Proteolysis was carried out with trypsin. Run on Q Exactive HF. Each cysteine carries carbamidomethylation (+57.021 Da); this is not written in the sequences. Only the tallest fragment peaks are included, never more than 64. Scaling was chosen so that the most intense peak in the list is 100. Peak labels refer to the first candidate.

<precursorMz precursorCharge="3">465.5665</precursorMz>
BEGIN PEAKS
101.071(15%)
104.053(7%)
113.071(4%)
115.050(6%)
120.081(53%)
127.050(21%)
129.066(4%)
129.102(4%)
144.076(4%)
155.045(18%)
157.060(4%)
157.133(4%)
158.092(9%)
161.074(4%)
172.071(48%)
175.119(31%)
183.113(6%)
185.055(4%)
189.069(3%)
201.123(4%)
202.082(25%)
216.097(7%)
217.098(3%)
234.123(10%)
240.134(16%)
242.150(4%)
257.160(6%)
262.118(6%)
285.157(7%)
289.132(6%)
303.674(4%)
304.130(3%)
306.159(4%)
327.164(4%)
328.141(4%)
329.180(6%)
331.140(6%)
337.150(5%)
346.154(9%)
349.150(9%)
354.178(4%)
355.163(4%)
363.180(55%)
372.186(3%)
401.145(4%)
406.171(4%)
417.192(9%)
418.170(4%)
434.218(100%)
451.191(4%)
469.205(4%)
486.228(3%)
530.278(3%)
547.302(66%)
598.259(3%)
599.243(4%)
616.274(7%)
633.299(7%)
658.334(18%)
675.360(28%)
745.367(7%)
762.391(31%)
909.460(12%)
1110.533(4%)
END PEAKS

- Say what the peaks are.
  y1 +R: 175.119
y2 +M: 306.159
y3 +G: 363.180
y4 +A: 434.218
y5 +L: 547.302
y6 +Q: 675.360
y7 +S: 762.391
y8 +F: 909.460
y10 +SN: 1110.533
b2 +GN: 172.071
b3 +I: 285.157
b4 +S: 372.186
b5 +N: 486.228
b6 +F: 633.299
y1-NH3: 158.092
y2-NH3: 289.132
y3-NH3: 346.154
y4-NH3: 417.192
y5-NH3: 530.278
y6-NH3: 658.334
y7-NH3: 745.367
b2-NH3: 155.045
b4-H2O: 354.178
b4-NH3: 355.163
b5-NH3: 469.205
b6-NH3: 616.274
a2: 144.076
a3: 257.160
AG internal: 129.066
GM-CO internal: 161.074
IS-H2O internal: 183.113
GM internal: 189.069
IS internal: 201.123
SN internal: 202.082
SQ internal: 216.097
NF-CO internal: 234.123
QL internal: 242.150
NF internal: 262.118
SQL internal: 329.180
SNF-H2O internal: 331.140
SNF internal: 349.150
imm(Q): 101.071
imm(M): 104.053
imm(F): 120.081

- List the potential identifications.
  {"GNISNFSQLAGMR": 0.99}